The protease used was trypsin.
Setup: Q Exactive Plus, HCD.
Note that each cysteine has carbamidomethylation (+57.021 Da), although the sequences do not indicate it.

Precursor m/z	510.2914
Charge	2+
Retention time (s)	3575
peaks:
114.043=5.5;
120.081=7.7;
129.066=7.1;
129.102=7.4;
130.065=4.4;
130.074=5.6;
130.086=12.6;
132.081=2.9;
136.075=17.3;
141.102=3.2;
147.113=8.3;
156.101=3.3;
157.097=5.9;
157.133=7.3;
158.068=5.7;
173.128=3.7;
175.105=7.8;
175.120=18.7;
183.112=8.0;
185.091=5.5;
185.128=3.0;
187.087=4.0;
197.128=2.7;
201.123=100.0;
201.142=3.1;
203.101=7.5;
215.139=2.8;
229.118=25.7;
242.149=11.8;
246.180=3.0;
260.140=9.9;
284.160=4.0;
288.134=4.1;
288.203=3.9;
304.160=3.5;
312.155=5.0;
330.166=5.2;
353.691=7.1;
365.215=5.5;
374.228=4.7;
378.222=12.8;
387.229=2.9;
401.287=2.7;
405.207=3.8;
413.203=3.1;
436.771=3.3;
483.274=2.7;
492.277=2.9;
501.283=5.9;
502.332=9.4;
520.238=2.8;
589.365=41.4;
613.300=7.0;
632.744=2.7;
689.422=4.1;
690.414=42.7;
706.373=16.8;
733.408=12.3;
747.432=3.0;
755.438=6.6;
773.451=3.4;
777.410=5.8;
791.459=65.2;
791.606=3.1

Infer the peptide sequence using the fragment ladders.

The precursor has m/z 510.2914 and charge 2+, which gives a neutral mass of 1018.568 Da.

y ladder from the C-terminus, baseline water + proton = 19.018:
y1 175.120: +156.102 = R
y2 288.203: +113.083 = L/I
y3 401.287: +113.084 = L/I
y4 502.332: +101.045 = T
y5 589.365: +87.033 = S
y6 690.414: +101.049 = T
y7 791.459: +101.045 = T
The whole peptide (MH+) lies 228.12 above the last y ion, matching tentatively D + L/I, or E + V, order unknown

b ladder, read from the N-terminal end, beginning with a proton (1.007):
b2 229.118: +228.111 = tentatively D + L/I, or E + V, or M + P, order unknown
b3 330.166: +101.048 = T

Together the steps give (228.111 Da)TTSTLLR, with each open stretch written as its mass. Mass does not tell L from I, so L stands for either.

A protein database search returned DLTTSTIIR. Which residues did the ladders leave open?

228.111 = DL (calculated 228.111)
The whole peptide comes to 1018.566 Da, against 1018.568 measured.

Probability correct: 0.99
Assigned peaks: {"175.120": "y1", "288.203": "y2", "401.287": "y3", "502.332": "y4", "589.365": "y5", "690.414": "y6", "791.459": "y7", "229.118": "b2", "330.166": "b3", "773.451": "y7-H2O", "387.229": "y7-H2O(2+)", "312.155": "b3-H2O", "413.203": "b4-H2O", "201.123": "a2", "501.283": "p-H2O(2+)", "185.091": "int. TT-H2O", "197.128": "int. LT-H2O", "203.101": "int. TT", "215.139": "int. LT"}